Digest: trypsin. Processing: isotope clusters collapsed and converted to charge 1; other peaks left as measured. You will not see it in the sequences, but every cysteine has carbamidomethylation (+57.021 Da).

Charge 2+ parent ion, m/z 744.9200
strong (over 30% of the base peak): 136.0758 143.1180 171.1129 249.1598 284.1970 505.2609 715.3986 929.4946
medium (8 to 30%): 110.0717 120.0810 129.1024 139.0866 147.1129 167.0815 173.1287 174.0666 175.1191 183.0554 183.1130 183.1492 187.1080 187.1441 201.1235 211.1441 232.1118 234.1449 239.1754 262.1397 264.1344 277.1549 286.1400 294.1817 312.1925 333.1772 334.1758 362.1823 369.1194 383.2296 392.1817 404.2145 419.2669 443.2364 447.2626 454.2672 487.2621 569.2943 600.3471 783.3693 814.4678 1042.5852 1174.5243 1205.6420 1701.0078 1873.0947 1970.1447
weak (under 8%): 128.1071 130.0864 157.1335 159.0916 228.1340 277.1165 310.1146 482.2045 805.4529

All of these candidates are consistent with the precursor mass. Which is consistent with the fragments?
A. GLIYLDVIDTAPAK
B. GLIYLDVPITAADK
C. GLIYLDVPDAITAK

Answer: B
A count of matched b and y ions gives 9 for A, 13 for B and 9 for C.

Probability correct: 99%
Ions assigned:
m/z 147.1129: y1
m/z 262.1397: y2
m/z 333.1772: y3
m/z 404.2145: y4
m/z 505.2609: y5
m/z 715.3986: y7
m/z 814.4678: y8
m/z 929.4946: y9
m/z 1042.5852: y10
m/z 1205.6420: y11
m/z 171.1129: b2
m/z 284.1970: b3
m/z 447.2626: b4
m/z 129.1024: y1-H2O
m/z 130.0864: y1-NH3
m/z 143.1180: a2
m/z 419.2669: a4
m/z 183.1492: internal PI-CO
m/z 211.1441: internal PI
m/z 249.1598: internal IY-CO
m/z 277.1549: internal IY
m/z 294.1817: internal PIT-H2O
m/z 312.1925: internal PIT
m/z 383.2296: internal PITA
m/z 392.1817: internal YLD
m/z 454.2672: internal PITAA
m/z 569.2943: internal PITAAD
m/z 136.0758: immonium Y